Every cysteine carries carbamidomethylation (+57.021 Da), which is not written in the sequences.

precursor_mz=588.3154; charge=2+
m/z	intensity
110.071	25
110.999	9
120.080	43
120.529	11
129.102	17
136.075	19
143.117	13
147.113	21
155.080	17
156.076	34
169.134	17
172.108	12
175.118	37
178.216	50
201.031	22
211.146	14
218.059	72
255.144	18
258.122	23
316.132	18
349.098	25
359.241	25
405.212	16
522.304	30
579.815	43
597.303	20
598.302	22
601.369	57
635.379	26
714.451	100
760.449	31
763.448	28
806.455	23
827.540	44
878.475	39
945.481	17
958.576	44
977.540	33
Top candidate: GCMLIELALR (almost certain, 99%)
Theoretical neutral mass: 1174.6202 Da; Intensity explained: 40%; Cleavages seen: 6 of 9; Taxon: Homo sapiens; Measured neutral mass: 1174.616 Da
Assigned peaks:
110.071	25	?
110.999	9	?
120.080	43	?
120.529	11	?
129.102	17	?
136.075	19	?
143.117	13	?
147.113	21	?
155.080	17	?
156.076	34	?
169.134	17	?
172.108	12	?
175.118	37	y1
178.216	50	?
201.031	22	?
211.146	14	?
218.059	72	b2
255.144	18	?
258.122	23	?
316.132	18	?
349.098	25	b3
359.241	25	y3
405.212	16	?
522.304	30	?
579.815	43	prec-NH3(2+)
597.303	20	?
598.302	22	?
601.369	57	y5
635.379	26	?
714.451	100	y6
760.449	31	?
763.448	28	?
806.455	23	?
827.540	44	y7
878.475	39	?
945.481	17	?
958.576	44	y8
977.540	33	?

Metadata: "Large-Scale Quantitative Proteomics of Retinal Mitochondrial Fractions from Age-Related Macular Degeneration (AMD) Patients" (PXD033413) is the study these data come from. The sample is from Homo sapiens. Conditions of this sample: material: retinal pigment epithelium, organelle-enriched fraction; clinical group: early AMD (Minnesota Grading System stage 2). The proteins were cleaved with trypsin. Tandem mass spectra were obtained on Orbitrap Fusion Lumos.